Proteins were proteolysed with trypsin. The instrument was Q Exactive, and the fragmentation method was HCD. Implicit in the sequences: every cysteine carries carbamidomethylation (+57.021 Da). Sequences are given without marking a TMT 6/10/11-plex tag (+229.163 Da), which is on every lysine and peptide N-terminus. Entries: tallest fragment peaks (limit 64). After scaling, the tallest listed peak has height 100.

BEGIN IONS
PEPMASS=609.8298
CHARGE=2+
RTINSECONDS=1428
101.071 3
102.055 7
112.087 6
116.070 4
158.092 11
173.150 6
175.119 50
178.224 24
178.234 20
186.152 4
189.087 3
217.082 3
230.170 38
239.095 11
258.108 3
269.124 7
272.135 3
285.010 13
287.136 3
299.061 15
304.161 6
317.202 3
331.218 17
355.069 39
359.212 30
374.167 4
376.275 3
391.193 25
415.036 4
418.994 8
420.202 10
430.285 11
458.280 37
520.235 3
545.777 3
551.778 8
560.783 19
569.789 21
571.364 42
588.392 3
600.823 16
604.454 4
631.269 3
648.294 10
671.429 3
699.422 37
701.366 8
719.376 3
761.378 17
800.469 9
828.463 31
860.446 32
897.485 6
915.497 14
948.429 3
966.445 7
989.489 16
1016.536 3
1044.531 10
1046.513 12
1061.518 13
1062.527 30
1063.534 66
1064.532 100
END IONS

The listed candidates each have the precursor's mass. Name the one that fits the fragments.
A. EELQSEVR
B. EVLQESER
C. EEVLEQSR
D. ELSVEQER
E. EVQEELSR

The answer is B. A count of matched b and y ions gives 4 for A, 14 for B, 4 for C, 6 for D and 6 for E.

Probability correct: 99%
Peak identities:
ion	m/z
y1	175.119
y2	304.161
y3	391.193
y4	520.235
y5	648.294
y6	761.378
y7	860.446
b1	359.212
b2	458.280
b3	571.364
b4	699.422
b5	828.463
b6	915.497
b7	1044.531
y1-17	158.092
y2-17	287.136
y3-17	374.167
y5-17	631.269
b6-18	897.485
a1	331.218
a2	430.285
a4	671.429
a5	800.469
precursor-18^2	600.823
internal-ES-28	189.087
internal-ES	217.082
internal-QE	258.108
imm Q	101.071
imm E	102.055
imm R-17	112.087
cleaved tag	230.170